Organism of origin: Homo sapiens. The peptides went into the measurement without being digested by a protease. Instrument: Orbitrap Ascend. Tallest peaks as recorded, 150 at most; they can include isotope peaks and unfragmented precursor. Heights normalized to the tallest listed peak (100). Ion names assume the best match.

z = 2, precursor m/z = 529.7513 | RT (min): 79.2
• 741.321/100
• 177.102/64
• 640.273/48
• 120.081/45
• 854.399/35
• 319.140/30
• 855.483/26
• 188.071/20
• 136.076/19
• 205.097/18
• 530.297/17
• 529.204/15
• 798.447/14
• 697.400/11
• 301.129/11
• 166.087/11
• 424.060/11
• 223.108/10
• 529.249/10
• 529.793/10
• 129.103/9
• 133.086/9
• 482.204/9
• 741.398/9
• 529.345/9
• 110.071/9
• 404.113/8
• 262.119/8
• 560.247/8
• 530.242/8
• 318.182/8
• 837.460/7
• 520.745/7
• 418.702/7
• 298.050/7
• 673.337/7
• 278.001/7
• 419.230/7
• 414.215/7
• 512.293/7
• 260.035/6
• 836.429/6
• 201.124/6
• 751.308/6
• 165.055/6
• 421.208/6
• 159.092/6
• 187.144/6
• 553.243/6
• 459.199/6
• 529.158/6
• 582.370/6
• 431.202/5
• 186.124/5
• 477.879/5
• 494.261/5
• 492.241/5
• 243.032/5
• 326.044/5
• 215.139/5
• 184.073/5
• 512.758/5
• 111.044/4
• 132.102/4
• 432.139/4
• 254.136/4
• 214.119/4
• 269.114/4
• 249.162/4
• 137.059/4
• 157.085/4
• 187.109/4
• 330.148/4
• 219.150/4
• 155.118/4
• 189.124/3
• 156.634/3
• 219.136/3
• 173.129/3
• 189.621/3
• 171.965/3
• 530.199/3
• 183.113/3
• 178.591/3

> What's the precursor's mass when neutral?
Computed: 1057.488 Da. Method: (m/z − 1.00728) × 2.

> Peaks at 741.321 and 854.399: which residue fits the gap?
Between the peaks lies a gap of 113.078, matching leucine or isoleucine (L/I), for which the residue mass is 113.084.

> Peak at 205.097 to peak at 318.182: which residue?
Delta = 113.085; match: leucine or isoleucine (L/I) (residue mass 113.084).

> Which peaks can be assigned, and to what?
y2 = 319.140, y3 = 482.204, y4 = 553.243, y5 = 640.273, y6 = 741.321, y7 = 854.399, b2 = 205.097, b3 = 318.182, b4 = 419.230, y2-H2O = 301.129, y7-H2O^2 = 418.702, a2 = 177.102, precursor-H2O^2 = 520.745, internal LT-CO = 187.144, internal LT = 215.139, internal SAYH = 459.199, H immonium = 110.071, F immonium = 120.081, Y immonium = 136.076

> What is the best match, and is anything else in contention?
GFLTSAYHY
Conf.: 99%

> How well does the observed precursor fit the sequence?
Referenced to the computed m/z of 529.7507, the error is +1.1 ppm.

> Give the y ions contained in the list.
y2, y3, y4, y5, y6 and y7.

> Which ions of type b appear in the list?
b2, b3 and b4.